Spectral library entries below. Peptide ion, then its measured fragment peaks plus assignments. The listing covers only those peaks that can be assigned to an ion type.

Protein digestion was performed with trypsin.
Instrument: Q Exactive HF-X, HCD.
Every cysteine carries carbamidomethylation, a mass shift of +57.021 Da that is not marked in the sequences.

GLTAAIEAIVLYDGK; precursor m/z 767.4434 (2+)
143.120/27% <a2>
147.115/11% <y1>
171.115/24% <b2>
204.137/19% <y2>
244.132/11% <int TAA>
244.168/27% <a3>
254.153/32% <b3-H2O>
272.164/26% <b3>
319.165/19% <y3>
325.191/30% <b4-H2O>
343.202/12% <b4>
386.246/13% <a5>
396.229/27% <b5-H2O>
414.241/32% <b5>
482.231/100% <y4>
595.316/85% <y5>
694.385/43% <y6>
807.470/24% <y7>
878.509/31% <y8>
1007.553/55% <y9>
1052.655/13% <b11>
1120.641/45% <y10>
1191.679/28% <y11>
1262.709/14% <y12>
Match confidence: high

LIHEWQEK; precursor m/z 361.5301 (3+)
110.073/63% <immonium H>
129.104/78% <y1-H2O>
130.088/53% <y1-NH3>
147.115/100% <y1>
387.193/15% <y3-NH3>
420.189/12% <y6-NH3²⁺>
428.707/85% <y6²⁺>
485.249/30% <y7²⁺>
590.301/12% <y4>
719.349/28% <y5>
Match confidence: high